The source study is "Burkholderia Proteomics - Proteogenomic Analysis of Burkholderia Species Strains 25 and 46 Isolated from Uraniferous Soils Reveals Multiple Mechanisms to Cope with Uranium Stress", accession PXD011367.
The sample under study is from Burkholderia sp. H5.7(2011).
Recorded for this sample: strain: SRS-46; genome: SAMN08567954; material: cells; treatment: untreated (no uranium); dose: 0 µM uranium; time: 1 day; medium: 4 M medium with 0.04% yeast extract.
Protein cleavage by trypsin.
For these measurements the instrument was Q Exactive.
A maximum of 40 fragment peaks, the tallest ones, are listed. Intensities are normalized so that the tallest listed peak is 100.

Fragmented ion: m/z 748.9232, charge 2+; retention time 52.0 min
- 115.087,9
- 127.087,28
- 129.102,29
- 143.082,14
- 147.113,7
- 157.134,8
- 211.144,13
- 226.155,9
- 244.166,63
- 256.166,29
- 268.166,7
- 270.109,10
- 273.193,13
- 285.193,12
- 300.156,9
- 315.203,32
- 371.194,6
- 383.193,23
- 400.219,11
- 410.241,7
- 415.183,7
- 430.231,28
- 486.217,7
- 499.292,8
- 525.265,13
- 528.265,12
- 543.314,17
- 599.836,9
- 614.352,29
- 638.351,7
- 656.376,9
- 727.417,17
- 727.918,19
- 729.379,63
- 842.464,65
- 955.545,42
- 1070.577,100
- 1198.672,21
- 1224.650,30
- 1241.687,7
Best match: AAIK[Carbamyl]DLLDAIDAPK (0.90)
Modifications: carbamylation on K4
Formula: C66H113N17O22
Monoisotopic mass: 1495.8246 Da
Precursor mass error: +4.8 ppm
Matched intensity: 76%
Bonds covered: 12 of 13
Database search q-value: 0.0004
Order not shown by the fragments: none
Assignments: {"1070.577": "y10", "842.464": "y8", "244.166": "y2", "729.379": "y7", "955.545": "y9", "315.203": "y3", "1224.650": "y11-NH3", "614.352": "y6", "129.102": "y1-H2O", "256.166": "b3", "430.231": "y4", "543.314": "y5", "143.082": "b2", "525.265": "b5-NH3", "285.193": "internal-IK[Carbamyl]", "400.219": "internal-IK[Carbamyl]D", "115.087": "a2", "226.155": "y2-H2O", "300.156": "internal-LDA", "638.351": "b6-NH3", "147.113": "y1", "410.241": "b4-NH3", "415.183": "internal-DAID", "1241.687": "y11", "371.194": "internal-AIDA"}